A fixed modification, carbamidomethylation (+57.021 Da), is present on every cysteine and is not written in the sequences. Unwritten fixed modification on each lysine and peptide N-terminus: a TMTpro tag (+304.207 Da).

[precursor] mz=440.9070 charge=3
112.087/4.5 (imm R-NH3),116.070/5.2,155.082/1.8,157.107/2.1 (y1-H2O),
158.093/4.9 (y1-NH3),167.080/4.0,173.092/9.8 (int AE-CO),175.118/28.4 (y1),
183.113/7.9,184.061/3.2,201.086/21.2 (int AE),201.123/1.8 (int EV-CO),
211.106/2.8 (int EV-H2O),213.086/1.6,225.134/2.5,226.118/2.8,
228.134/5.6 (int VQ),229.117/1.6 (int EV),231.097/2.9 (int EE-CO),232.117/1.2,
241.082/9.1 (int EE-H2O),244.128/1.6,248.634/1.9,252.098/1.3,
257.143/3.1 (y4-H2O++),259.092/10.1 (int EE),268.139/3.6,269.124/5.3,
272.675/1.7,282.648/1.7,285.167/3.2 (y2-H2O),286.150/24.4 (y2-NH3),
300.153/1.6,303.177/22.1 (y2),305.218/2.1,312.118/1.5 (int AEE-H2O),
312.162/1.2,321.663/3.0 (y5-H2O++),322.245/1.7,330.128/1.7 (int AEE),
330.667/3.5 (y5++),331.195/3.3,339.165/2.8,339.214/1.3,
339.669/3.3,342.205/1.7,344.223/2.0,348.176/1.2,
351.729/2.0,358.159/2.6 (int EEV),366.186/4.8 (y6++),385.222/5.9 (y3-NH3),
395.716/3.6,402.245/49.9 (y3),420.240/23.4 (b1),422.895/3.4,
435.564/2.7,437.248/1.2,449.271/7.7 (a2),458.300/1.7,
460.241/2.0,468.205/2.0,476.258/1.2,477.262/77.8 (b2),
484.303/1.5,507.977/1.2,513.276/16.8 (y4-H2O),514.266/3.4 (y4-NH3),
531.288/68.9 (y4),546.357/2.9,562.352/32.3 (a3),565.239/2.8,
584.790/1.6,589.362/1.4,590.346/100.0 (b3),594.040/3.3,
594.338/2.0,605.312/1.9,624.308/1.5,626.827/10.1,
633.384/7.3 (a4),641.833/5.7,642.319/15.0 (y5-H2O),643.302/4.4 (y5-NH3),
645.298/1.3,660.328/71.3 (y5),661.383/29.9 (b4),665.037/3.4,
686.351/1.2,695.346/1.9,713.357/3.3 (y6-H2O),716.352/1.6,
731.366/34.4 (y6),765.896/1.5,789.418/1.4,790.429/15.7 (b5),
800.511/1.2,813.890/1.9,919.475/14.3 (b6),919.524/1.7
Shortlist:
1. DGLAEEVQR (prob. 0.99)
Formula: C49[13C]7H94N14[15N]2O20
Calculated monoisotopic mass: 1319.7006 Da
Precursor mass error: -1.1 ppm
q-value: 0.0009
Source protein: Alpha-internexin (INA, Q16352)
Residues: 169-177
Protein's organism: Homo sapiens
Stretches of unproven order: none

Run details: Biological source: Homo sapiens. Sample details: run type: fraction series; material: spinal cord tissue; extract: high-pH reversed-phase peptide fraction; fraction: 25. Cleaved with trypsin. MS instrument: Orbitrap Astral | fragmentation: HCD.